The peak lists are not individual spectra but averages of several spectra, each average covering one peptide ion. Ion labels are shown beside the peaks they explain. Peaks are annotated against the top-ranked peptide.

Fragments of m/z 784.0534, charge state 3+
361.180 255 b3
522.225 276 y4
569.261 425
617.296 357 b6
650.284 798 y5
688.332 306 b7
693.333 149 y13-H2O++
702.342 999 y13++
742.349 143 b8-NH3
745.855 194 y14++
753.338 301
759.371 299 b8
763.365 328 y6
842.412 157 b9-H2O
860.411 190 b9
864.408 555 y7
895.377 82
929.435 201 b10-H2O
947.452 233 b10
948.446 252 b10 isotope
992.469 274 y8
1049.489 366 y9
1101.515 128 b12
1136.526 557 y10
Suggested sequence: NFVGQAAATSPGLSGQTIQESMR
Reliability: very high, 99%
Mods: none; Chemical formula: C98H160N30O35S; Intensity explained: 90%; Residues whose order the peaks leave open: N1-V3, G4-A6, P11-G12, E20-R23

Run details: Biological source: Zea mays. For these spectra the fragmentation method was CID.